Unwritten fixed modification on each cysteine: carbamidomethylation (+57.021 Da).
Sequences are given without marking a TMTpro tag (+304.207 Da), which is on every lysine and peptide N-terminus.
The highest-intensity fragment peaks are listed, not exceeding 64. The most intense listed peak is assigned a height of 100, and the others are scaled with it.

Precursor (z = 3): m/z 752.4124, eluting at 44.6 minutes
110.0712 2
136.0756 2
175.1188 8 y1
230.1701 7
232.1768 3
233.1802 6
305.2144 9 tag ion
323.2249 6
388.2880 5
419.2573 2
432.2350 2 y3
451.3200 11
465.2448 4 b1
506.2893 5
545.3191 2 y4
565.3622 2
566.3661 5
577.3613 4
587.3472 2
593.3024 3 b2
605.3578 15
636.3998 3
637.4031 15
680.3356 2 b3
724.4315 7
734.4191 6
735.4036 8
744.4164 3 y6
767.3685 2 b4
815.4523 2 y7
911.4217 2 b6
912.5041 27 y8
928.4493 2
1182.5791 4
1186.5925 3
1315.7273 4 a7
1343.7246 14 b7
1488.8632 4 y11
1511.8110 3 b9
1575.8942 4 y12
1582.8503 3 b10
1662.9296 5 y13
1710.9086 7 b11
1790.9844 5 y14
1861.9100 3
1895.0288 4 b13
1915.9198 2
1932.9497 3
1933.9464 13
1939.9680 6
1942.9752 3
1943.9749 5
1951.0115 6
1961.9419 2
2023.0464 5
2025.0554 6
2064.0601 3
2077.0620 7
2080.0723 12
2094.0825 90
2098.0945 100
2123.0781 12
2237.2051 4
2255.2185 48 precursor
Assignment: CQSSGSKPAAQLAWR, probability 99%
Error: +0.7 ppm
From protein: Cell adhesion molecule 3 (Cadm3, Q1WIM3)
Taxon: Rattus norvegicus
Measured neutral mass: 2254.215 Da
Termini: one end was not made by the enzyme
Order not fixed by the main ion series: G5-S6

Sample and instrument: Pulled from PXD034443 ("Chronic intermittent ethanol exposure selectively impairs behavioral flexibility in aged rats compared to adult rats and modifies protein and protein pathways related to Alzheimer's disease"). In terms of species, the sample is from Rattus norvegicus. Experimental condition: material: hippocampus; time: aged (70 weeks old at start); tmt mix: ethanol gavage and water gavage rats; fraction: 12. The protease used was trypsin. The data come from Q Exactive HF.